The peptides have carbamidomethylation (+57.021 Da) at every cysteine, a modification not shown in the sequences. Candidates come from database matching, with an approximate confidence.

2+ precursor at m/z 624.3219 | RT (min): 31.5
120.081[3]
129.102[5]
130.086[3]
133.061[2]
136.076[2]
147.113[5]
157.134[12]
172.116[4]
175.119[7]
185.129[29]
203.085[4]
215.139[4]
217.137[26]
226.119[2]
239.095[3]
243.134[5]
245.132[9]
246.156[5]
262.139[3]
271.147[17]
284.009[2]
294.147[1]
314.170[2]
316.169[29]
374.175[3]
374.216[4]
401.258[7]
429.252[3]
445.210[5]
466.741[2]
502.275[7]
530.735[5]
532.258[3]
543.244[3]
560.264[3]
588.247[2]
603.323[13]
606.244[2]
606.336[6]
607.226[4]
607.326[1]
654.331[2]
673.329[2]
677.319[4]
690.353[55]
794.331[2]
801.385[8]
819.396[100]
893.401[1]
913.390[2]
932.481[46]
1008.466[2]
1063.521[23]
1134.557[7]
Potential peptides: {"LAMIESTQQAR": "firm"}
Molecular formula: C51H90N16O18S; Calculated mass: 1246.6340 Da; Cleavages seen: 10 of 10; Source protein: Protein kinase C theta type (PRKCQ, Q04759); Position in protein: 292-302; Organism: Homo sapiens; Neutral mass: 1246.629 Da; Stretches of unproven order: none
Fragment matches: a2+ 157.13, y1+ 175.12, b2+ 185.13, AM internal 203.09, IE-CO internal 215.14, MI-CO internal 217.14, IE internal 243.13, MI internal 245.13, y2+ 246.16, b3+ 316.17, MIE internal 374.18, y3+ 374.22, a4+ 401.26, b4+ 429.25, AMIE internal 445.21, y8++ 466.74, y4+ 502.28, y5+ 603.32, y6-NH3+ 673.33, y6+ 690.35, y7-H2O+ 801.39, y7+ 819.40, y8+ 932.48, y9+ 1063.52, y10+ 1134.56

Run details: The sample originates from Homo sapiens. Fragmented by HCD.